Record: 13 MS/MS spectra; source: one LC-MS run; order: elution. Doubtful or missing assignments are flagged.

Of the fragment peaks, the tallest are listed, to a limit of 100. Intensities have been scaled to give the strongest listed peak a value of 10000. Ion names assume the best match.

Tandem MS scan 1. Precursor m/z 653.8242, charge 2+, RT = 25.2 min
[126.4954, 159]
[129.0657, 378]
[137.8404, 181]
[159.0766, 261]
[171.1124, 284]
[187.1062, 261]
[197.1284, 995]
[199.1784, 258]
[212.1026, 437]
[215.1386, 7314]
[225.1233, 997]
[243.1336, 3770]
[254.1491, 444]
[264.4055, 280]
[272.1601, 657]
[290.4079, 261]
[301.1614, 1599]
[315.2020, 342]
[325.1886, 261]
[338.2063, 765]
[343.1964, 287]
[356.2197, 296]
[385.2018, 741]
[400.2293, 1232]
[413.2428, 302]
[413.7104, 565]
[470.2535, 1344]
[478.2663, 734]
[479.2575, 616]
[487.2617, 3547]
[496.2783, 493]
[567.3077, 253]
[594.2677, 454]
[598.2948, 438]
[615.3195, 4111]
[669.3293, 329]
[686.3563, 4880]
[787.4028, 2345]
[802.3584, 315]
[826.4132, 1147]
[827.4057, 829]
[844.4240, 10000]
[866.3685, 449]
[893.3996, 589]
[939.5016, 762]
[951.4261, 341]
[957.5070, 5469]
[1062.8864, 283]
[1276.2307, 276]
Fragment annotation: 844.42 = b8, 487.26 = b5, 301.16 = b3, 400.23 = b4, 826.41 = b8-H2O, 827.41 = b8-NH3, 413.71 = b8-H2O++
Best match: RGSVSRSNDSNK
Conf.: moderate

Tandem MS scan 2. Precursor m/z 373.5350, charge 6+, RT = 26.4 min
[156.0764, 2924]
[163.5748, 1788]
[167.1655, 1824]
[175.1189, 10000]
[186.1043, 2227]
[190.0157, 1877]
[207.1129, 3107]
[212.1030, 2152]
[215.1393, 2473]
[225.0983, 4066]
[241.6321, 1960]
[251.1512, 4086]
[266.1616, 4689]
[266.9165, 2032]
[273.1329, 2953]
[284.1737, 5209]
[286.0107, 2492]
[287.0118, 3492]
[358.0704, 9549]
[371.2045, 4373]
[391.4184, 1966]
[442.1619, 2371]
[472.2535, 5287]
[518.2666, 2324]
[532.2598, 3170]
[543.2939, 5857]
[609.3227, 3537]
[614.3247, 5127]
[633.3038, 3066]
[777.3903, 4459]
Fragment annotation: 543.29 = y5, 472.25 = y4, 284.17 = y2, 614.32 = y6, 266.16 = y2-H2O, 777.39 = y7, 371.20 = y3, 186.10 = y3++
Best match: IGLKPNDDDKLHLYAATSHK
Conf.: high

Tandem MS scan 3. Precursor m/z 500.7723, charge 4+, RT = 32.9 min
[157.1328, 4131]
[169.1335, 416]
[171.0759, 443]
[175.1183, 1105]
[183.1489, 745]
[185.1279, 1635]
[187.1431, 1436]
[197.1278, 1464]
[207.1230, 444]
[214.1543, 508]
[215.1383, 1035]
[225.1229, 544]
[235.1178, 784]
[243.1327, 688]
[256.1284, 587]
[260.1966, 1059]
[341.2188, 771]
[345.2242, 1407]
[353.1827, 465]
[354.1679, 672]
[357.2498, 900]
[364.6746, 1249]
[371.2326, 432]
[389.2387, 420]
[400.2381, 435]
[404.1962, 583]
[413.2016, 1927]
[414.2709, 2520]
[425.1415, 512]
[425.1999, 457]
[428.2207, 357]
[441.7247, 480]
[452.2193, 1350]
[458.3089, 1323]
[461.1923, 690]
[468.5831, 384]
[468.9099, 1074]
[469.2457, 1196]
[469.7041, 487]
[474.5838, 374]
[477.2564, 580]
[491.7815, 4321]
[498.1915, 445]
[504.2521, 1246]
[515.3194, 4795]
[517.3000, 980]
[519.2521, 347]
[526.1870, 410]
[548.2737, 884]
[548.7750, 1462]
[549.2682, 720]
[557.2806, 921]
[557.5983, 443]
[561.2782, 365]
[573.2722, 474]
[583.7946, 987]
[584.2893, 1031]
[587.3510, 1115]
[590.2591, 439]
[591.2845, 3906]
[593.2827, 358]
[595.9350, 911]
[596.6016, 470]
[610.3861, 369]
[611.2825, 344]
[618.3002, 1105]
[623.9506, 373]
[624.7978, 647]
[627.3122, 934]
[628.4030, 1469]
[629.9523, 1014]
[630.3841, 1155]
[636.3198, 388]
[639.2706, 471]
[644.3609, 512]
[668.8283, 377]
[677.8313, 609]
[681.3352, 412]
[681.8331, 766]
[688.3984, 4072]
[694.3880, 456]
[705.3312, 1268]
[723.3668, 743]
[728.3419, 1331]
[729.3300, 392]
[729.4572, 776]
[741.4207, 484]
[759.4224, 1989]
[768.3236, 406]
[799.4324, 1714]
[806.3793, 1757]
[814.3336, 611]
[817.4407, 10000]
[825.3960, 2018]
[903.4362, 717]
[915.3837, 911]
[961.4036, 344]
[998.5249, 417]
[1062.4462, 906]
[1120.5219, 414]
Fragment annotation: 515.32 = y5, 414.27 = y4, 628.40 = y6, 260.20 = y2, 584.29 = b10-NH3++, 583.79 = b10-H2O++, 627.31 = b11-H2O++, 557.28 = b9++, 357.25 = y3, 548.27 = b9-H2O++, 729.46 = y7, 677.83 = b12-H2O++, 998.52 = b8, 636.32 = b11++
Best match: QDKREELVDASTLTGPIK
Conf.: high
Further peaks fit a co-eluting peptide: LTDDGHLEFFPHSSANGR, 4+, precursor 500.74. Ions: 175.12 = y1, 215.14 = b2, 504.25 = y5, 591.28 = y6, 639.27 = b6, 728.34 = y7, 825.40 = y8

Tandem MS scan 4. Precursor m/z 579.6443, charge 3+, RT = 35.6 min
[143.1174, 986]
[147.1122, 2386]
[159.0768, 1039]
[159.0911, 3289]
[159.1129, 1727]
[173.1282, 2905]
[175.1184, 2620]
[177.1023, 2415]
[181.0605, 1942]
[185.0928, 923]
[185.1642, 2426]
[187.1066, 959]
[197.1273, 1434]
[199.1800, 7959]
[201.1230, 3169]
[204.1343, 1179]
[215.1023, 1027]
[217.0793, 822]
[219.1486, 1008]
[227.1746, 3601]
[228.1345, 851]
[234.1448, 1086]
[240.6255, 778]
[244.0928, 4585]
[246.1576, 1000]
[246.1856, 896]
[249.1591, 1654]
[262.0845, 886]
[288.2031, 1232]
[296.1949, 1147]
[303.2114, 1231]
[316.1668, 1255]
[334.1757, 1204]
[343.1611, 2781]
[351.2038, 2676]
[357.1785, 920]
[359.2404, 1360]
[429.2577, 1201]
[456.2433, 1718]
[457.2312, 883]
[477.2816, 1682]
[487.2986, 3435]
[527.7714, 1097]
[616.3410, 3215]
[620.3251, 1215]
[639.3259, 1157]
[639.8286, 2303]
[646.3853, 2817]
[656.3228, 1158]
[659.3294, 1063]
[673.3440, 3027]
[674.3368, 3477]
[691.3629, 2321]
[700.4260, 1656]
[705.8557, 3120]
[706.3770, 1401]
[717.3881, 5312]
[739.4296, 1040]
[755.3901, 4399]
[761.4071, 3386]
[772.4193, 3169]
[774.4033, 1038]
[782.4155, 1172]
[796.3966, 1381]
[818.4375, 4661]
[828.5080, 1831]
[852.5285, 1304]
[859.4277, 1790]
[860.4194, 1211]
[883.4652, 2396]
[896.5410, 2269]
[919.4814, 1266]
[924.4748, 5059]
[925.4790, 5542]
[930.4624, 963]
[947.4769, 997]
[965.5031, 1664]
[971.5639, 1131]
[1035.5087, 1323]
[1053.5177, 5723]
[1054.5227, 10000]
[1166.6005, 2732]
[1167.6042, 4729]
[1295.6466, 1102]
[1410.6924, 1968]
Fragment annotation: 717.39 = y6, 818.44 = y7, 755.39 = b7-NH3, 487.30 = y4, 616.34 = y5, 772.42 = b7, 343.16 = internal IND, 175.12 = y1, 965.50 = y8, 796.40 = y14-NH3++, 359.24 = y3, 919.48 = b8, 659.33 = b6, 246.16 = y2
Best match: KINDTSLFTTEQLAR
Conf.: very high

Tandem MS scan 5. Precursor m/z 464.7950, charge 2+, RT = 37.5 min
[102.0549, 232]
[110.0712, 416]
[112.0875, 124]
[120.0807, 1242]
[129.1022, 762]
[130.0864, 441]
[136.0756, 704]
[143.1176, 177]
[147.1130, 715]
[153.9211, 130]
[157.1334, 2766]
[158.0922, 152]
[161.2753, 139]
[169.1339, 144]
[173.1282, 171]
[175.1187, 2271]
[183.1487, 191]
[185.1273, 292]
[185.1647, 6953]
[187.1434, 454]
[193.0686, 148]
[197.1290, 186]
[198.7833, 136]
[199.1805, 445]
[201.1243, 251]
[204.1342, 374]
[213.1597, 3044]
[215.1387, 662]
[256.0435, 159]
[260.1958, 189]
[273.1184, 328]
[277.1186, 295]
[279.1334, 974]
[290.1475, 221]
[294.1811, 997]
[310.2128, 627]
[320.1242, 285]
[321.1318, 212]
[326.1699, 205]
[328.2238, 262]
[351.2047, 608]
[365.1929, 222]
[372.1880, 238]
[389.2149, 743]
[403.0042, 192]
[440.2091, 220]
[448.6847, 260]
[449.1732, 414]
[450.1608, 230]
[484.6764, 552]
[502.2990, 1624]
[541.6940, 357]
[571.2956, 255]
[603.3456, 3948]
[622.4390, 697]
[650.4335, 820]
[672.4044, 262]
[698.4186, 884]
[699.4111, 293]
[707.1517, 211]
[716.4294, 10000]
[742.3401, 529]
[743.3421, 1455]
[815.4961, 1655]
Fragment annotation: 716.43 = y6, 185.16 = a2, 603.35 = y5, 213.16 = b2, 175.12 = y1, 815.50 = y7, 502.30 = y4, 698.42 = y6-H2O, 389.21 = y3, 215.14 = internal LT, 310.21 = internal LTL-H2O, 187.14 = internal LT-CO, 273.12 = y2-NH3, 328.22 = internal LTL, 372.19 = y3-NH3, 290.15 = y2, 197.13 = internal LT-H2O, 158.09 = y1-NH3, 112.09 = Imm-R-NH3
Best match: IVLTLVDR
Conf.: very high

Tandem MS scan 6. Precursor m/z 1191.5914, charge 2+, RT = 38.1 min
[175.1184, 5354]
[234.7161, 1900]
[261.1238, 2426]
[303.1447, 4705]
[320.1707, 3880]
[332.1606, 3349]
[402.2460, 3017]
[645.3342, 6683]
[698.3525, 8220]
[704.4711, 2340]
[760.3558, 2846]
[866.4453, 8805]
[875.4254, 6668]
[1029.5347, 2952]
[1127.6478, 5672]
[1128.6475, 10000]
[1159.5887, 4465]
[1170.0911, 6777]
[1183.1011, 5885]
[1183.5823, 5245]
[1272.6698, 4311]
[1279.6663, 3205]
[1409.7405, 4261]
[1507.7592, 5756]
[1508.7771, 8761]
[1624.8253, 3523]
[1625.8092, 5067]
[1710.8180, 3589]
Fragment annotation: 875.43 = b7, 1183.10 = p-NH3++, 1507.76 = y13, 175.12 = y1, 303.14 = b2-NH3, 320.17 = b2, 1279.67 = y11
Best match: YRPETLDEVYGQNEVITTVR
Conf.: low

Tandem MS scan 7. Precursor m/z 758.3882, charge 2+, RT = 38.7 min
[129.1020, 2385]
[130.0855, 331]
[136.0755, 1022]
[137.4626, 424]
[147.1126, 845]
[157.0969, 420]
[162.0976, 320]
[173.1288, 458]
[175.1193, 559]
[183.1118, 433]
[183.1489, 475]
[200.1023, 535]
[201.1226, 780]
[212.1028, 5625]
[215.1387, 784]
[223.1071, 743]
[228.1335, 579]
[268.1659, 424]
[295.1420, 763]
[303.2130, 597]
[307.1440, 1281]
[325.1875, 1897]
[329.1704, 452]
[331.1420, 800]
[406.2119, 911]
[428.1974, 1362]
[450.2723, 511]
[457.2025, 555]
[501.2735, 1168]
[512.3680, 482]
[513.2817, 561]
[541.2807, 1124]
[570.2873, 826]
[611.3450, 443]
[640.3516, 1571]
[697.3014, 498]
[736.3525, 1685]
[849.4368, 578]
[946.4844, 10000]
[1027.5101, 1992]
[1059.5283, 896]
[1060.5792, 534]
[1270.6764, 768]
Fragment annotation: 946.48 = y8, 129.10 = y1-H2O, 325.19 = internal PNI, 736.35 = y6, 640.35 = internal PIGC(+57.02)IV, 428.20 = internal PIGC(+57.02), 307.14 = y2, 541.28 = internal PIGC(+57.02)I, 406.21 = y3, 147.11 = y1, 570.29 = b6, 331.14 = internal IGC(+57.02), 1270.68 = y11, 849.44 = y7, 457.20 = b5, 268.17 = internal PIG, 130.09 = y1-NH3
Best match: SGTPNIPIGC(+57.02)IVC(+57.02)K
Conf.: very high

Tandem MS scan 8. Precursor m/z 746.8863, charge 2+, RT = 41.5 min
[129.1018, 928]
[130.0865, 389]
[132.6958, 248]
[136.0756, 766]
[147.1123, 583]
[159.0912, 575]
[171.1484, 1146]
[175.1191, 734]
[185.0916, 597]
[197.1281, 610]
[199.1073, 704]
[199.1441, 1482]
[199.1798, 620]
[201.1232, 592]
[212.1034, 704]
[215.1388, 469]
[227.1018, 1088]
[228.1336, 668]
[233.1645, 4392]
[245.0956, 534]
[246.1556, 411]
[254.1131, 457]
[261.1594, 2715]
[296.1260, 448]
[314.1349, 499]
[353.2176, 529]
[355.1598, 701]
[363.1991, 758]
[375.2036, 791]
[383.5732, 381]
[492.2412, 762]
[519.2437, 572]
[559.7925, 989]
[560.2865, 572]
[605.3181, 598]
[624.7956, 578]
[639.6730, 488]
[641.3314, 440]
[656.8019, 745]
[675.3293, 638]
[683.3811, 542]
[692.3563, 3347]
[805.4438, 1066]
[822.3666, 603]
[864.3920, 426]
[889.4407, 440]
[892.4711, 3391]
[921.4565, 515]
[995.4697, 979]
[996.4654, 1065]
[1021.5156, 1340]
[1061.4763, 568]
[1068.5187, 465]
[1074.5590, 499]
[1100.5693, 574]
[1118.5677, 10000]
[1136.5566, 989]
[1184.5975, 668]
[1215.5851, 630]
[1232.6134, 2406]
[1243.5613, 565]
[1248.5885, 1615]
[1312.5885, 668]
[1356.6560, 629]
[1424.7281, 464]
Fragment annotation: 1118.57 = y10, 233.16 = a2, 892.47 = y8, 692.36 = y6, 261.16 = b2, 1232.61 = y11, 1021.52 = y9, 227.10 = internal PE, 805.44 = y7, 559.79 = y10++, 375.20 = b3, 492.24 = y4, 363.20 = y3, 175.12 = y1, 199.11 = internal PE-CO, 212.10 = internal NP, 228.13 = internal LN, 675.33 = y6-NH3, 1215.59 = y11-NH3, 201.12 = internal SL, 314.13 = internal PES, 296.13 = internal PES-H2O
Best match: FLNPESLSLETSR
Conf.: very high

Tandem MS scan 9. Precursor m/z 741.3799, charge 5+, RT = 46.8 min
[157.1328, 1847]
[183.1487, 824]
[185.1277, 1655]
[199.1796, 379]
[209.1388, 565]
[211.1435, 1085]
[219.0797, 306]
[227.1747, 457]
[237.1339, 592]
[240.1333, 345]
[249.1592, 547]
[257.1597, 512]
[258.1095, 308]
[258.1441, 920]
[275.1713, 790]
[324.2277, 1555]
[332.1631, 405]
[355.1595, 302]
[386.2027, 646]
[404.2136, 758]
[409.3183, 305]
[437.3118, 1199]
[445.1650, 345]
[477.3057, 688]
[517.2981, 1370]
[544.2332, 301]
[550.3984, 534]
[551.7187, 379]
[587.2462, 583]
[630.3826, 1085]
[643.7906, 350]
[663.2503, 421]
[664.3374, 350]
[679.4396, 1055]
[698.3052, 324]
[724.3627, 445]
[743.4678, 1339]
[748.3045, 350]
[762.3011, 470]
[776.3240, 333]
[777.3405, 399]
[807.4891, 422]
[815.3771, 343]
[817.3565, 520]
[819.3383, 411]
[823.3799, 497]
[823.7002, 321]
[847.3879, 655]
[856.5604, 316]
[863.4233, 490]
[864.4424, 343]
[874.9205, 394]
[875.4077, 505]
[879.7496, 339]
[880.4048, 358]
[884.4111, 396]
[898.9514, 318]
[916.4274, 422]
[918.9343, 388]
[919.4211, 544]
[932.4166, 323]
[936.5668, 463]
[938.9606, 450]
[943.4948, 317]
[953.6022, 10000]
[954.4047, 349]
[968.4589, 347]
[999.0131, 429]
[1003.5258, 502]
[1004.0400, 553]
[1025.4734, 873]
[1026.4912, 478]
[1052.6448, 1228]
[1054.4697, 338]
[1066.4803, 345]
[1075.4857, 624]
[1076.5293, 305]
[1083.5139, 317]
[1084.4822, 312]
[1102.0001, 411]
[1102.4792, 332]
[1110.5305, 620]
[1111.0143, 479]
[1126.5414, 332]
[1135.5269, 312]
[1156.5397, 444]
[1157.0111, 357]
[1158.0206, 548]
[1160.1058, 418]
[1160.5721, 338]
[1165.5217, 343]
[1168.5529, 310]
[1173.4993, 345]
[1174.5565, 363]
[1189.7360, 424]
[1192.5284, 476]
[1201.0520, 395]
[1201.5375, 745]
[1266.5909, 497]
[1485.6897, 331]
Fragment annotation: 953.60 = y8, 157.13 = a2, 185.13 = b2, 324.23 = internal PLL, 517.30 = y4, 743.47 = y6, 437.31 = internal PLLL, 211.14 = internal PL, 630.38 = y5, 679.44 = internal PLLLLE, 258.14 = y2-NH3, 183.15 = internal PL-CO, 275.17 = y2, 404.21 = y3, 477.31 = y8++, 386.20 = y3-H2O, 237.13 = internal HV, 209.14 = internal HV-CO, 550.40 = internal PLLLL, 257.16 = y2-H2O, 1003.53 = y17++, 936.57 = y8-NH3, 227.17 = internal LL, 1189.74 = y10, 332.16 = b3, 884.41 = b23+++, 199.18 = internal LL-CO, 643.79 = b11++, 445.17 = internal FC(+57.02)H, 776.32 = b6, 932.42 = b8, 943.49 = y25+++, 856.56 = y7, 258.11 = internal EQ, 219.08 = internal AM(+15.99), 355.16 = internal PEQ, 544.23 = internal FC(+57.02)HV
Best match: IAM(+15.99)FC(+57.02)HVGPEQVVNVHDVNSTYHVPLLLLEQK
Conf.: very high

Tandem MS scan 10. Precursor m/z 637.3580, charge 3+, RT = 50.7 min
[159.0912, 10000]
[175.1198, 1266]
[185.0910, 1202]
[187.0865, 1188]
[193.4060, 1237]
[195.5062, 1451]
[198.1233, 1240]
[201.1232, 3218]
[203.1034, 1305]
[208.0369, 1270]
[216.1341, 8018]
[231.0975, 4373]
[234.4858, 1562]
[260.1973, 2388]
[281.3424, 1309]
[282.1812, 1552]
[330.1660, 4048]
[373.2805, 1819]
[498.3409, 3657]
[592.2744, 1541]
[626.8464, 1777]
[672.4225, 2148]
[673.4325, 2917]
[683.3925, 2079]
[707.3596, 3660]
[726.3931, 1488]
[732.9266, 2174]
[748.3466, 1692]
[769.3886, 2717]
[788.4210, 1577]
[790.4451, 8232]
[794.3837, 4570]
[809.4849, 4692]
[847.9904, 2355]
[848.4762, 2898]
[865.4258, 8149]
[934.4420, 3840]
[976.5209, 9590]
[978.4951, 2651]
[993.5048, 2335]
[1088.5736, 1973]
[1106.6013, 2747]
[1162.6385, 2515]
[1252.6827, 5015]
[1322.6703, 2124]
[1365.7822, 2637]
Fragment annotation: 216.13 = b2, 1252.68 = y11, 809.48 = y7, 330.17 = internal TEV, 769.39 = b14++, 1365.78 = y12, 260.20 = y2, 732.93 = y13++, 672.42 = y6, 683.39 = y12++, 373.28 = y3, 626.85 = y11++, 198.12 = b2-H2O
Best match: SKTEVLSDLQHAIDILK
Conf.: very high
Further peaks fit a co-eluting peptide: YNQTLQWLASGLSDSTK, 3+, precursor 637.99. Ions: 707.36 = y7, 794.38 = y8, 865.43 = y9, 934.44 = b7

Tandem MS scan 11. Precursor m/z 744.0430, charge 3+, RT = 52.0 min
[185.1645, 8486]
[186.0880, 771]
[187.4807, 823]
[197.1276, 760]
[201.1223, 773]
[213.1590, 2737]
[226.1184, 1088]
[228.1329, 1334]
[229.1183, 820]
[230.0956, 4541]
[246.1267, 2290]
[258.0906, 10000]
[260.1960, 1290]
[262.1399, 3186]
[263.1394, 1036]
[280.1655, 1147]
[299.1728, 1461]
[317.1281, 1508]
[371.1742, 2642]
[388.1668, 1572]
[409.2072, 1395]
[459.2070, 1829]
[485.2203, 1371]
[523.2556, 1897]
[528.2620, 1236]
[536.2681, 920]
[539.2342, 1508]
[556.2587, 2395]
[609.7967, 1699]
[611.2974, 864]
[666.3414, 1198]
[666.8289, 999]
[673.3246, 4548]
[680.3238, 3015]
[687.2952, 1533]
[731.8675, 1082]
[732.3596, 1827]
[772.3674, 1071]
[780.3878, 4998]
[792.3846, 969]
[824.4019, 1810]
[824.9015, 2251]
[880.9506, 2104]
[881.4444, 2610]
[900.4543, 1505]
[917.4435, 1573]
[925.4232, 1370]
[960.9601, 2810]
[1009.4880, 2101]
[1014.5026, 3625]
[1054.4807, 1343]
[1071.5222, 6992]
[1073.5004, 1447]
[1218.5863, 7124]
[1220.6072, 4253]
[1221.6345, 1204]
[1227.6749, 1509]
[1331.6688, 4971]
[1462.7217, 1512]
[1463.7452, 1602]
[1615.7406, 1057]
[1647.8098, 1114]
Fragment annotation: 258.09 = internal PC(+57.02), 185.16 = a2, 1218.59 = y11, 1071.52 = y10, 780.39 = y7, 1331.67 = y12, 673.32 = y18+++, 230.10 = internal PC(+57.02)-CO, 1014.50 = y9, 262.14 = y2, 960.96 = y17++, 213.16 = b2, 371.17 = internal PC(+57.02)L, 881.44 = b8-H2O, 556.26 = internal PC(+57.02)LNA, 824.90 = y15++ isotope, 880.95 = y16++, 1009.49 = y18++, 523.26 = y4, 824.40 = y15++, 609.80 = y11++, 917.44 = y8, 388.17 = internal C(+57.02)LN, 687.30 = internal PC(+57.02)LNAM, 1462.72 = y13, 317.13 = internal NAM, 299.17 = internal LNA, 409.21 = y3, 485.22 = internal PC(+57.02)LN, 1054.48 = y10-NH3, 228.13 = internal LN, 666.34 = y12++, 1647.81 = y15, 731.87 = y13++, 536.27 = y10++, 201.12 = internal SI, 186.09 = internal NA, 197.13 = internal VP
Best match: LVPC(+57.02)LNAMLFGPHGSINFDK
Conf.: very high

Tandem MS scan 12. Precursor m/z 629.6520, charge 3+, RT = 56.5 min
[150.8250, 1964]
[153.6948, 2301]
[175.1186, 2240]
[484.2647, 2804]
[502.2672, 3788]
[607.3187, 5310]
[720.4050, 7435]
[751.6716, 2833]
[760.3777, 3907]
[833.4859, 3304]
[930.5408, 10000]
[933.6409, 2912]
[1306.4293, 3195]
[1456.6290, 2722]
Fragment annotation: 930.54 = y8, 720.41 = y6, 607.32 = y5, 833.49 = y7, 175.12 = y1
Best match: FSEFFNNAPILFVEGR
Conf.: high

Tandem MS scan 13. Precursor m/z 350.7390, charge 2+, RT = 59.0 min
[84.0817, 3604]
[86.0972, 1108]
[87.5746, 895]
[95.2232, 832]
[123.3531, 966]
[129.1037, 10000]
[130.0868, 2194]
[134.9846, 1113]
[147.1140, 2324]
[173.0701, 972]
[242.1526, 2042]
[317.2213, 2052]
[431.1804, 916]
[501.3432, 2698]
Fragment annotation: 129.10 = y1-H2O, 84.08 = Imm-K-NH3, 501.34 = y5, 147.11 = y1, 130.09 = y1-NH3, 86.10 = Imm-L/I
Best match: KALVAAK
Conf.: high

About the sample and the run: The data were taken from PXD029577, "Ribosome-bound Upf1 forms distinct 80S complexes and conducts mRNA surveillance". Sampled organism(s): Saccharomyces cerevisiae. Sample details: method: Orbitrap Fusion Lumos, C-terminal FLAG tag dataset. Digestion of the proteins employed trypsin.